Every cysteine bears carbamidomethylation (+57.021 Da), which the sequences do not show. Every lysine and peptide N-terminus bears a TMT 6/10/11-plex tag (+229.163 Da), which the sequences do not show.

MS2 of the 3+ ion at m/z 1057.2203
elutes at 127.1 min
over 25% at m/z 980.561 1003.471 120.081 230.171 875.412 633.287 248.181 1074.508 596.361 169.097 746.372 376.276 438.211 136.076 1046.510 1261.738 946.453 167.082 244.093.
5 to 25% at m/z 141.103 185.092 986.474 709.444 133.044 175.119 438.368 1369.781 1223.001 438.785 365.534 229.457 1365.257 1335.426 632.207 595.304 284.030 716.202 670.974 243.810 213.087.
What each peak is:
* 120.081 = imm F
* 133.044 = imm C(cam)
* 136.076 = imm Y
* 141.103 = int PA-CO
* 167.082 = int PS-H2O
* 169.097 = int PA
* 185.092 = int PS
* 213.087 = int DP
* 230.171 = tag ion
* 244.093 = int QD
* 376.276 = y1
* 596.361 = y3
* 633.287 = b3
* 709.444 = y4
* 746.372 = b4
* 875.412 = b5
* 946.453 = b6
* 980.561 = y7
* 1003.471 = b7
* 1046.510 = a8
* 1074.508 = b8
* 1261.738 = y10
Candidate: NECLEAGALFQDPSFPALPSSLGYK
Assignment confidence: 90%
Modified residues: only the fixed ones
Precursor error: +5.8 ppm
Intensity explained: 72%
Cleavages seen: 11 of 24
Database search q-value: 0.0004
From protein: Calpain-2 catalytic subunit (Capn2, O08529)
Species: Mus musculus
Precursor neutral mass: 3168.639 Da

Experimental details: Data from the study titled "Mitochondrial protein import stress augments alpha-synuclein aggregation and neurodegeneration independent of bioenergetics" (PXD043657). The sample analysed here came from Mus musculus. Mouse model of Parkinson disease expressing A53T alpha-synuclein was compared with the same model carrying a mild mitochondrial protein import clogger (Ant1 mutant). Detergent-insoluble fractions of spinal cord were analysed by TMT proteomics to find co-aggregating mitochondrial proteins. Experimental condition: material: spinal cord, Triton X-100 insoluble fraction; extract: 0.5% Triton X-100 insoluble fraction. Proteins were subjected to digestion with trypsin. Instrument = Orbitrap Fusion Lumos.